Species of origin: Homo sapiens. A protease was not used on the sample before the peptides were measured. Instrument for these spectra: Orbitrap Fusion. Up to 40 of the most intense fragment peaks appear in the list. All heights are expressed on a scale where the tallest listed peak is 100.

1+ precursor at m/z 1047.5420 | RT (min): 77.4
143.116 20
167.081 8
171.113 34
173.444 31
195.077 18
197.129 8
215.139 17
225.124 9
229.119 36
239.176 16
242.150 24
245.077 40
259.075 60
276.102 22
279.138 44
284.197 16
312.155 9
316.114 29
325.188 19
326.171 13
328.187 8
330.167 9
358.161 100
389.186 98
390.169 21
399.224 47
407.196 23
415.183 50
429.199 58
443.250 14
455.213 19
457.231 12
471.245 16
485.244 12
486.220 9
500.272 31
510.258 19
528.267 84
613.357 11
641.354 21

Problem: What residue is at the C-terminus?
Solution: Residue: leucine or isoleucine (L/I).

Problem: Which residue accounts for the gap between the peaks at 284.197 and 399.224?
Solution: Gap of 115.027 observed, consistent with residue mass 115.027 for aspartate (D).

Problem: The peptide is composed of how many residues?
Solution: A total of 9 residues.

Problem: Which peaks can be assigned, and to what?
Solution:
279.138 y2 +M[Oxidation]I
407.196 y3 +Q
171.113 b2 +AV
284.197 b3 +I
399.224 b4 +D
528.267 b5 +E
641.354 b6 +I
215.139 y2-CH4SO
389.186 y3-H2O
510.258 b5-H2O
143.116 a2
500.272 a5
613.357 a6
328.187 internal VID
358.161 internal IDE
457.231 internal VIDE
471.245 internal IDEI
486.220 internal DEIQ

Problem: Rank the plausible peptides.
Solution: AVIDEIQM[Oxidation]I, 99%

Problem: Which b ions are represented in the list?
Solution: b2, b3, b4, b5 and b6.

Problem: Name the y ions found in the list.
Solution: y2 and y3.